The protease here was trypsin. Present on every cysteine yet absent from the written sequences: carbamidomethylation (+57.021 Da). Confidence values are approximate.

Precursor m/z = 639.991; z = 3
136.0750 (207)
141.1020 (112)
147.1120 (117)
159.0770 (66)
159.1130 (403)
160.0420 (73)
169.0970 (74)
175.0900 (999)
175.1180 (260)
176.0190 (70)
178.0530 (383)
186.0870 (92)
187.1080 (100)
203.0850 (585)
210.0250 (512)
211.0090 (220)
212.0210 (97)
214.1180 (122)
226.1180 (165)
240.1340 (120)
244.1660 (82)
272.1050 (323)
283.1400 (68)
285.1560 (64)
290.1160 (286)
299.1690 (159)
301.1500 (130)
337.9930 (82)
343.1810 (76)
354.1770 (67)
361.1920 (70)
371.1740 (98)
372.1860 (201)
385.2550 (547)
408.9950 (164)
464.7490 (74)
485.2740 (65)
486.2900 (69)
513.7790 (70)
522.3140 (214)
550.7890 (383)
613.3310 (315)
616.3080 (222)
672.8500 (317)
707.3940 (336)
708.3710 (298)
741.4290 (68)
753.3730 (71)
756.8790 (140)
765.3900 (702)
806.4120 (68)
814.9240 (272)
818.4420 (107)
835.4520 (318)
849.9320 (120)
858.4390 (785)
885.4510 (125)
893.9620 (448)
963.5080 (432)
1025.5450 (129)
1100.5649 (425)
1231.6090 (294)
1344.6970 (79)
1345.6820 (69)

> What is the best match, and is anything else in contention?
MASVNALMHQQGQHPLR (near certain)

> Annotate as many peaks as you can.
m/z 175.12: y1
m/z 385.26: y3
m/z 522.31: y4
m/z 707.39: y6
m/z 835.45: y7
m/z 963.51: y8
m/z 1100.56: y9
m/z 550.79: y9(2+)
m/z 1231.61: y10
m/z 616.31: y10(2+)
m/z 1344.70: y11
m/z 672.85: y11(2+)
m/z 708.37: y12(2+)
m/z 765.39: y13(2+)
m/z 814.92: y14(2+)
m/z 858.44: y15(2+)
m/z 893.96: y16(2+)
m/z 203.09: b2
m/z 290.12: b3
m/z 756.88: y13-NH3(2+)
m/z 806.41: y14-NH3(2+)
m/z 849.93: y15-NH3(2+)
m/z 885.45: y16-NH3(2+)
m/z 272.11: b3-H2O
m/z 371.17: b4-H2O
m/z 175.09: a2
m/z 159.08: internal AS
m/z 159.11: internal SV-CO
m/z 169.10: internal SV-H2O
m/z 186.09: internal NA
m/z 187.11: internal SV
m/z 214.12: internal VN
m/z 283.14: internal SVN-H2O
m/z 285.16: internal VNA
m/z 299.17: internal NAL
m/z 301.15: internal SVN
m/z 372.19: internal ASVN